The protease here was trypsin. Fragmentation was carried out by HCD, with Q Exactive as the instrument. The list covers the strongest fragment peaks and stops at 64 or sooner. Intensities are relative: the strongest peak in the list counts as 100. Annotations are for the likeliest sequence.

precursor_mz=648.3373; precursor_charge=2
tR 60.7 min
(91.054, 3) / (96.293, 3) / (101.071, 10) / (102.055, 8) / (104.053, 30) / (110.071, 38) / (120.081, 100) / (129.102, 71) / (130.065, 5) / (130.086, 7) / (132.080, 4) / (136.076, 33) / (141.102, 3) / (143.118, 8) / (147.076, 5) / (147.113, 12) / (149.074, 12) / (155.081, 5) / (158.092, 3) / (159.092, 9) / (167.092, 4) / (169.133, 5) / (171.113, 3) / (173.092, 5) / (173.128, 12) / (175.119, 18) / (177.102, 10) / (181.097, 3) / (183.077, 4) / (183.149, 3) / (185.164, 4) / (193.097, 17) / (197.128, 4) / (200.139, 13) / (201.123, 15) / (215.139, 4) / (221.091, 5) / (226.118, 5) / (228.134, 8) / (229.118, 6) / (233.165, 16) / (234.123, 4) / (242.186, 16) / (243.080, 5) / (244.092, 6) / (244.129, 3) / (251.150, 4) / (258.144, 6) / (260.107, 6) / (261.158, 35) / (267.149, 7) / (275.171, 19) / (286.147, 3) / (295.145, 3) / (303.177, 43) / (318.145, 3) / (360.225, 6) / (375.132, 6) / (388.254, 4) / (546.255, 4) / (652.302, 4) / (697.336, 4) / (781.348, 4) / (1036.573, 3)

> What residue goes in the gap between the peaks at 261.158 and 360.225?
Here the gap is 99.067, a match for valine (V) with its residue mass of 99.068.

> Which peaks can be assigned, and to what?
| m/z | ion |
|---|---|
| 147.11 | y(1) +K |
| 261.16 | y(2) +N |
| 360.23 | y(3) +V |
| 1036.57 | y(9) |
| 260.11 | b(2) +MQ |
| 375.13 | b(3) +D |
| 129.10 | y(1)-H2O |
| 130.09 | y(1)-NH3 |
| 244.13 | y(2)-NH3 |
| 243.08 | b(2)-NH3 |
| 101.07 | immonium Q |
| 104.05 | immonium M |
| 120.08 | immonium F |

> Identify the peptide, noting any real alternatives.
MQDLTSFIVNK - 99%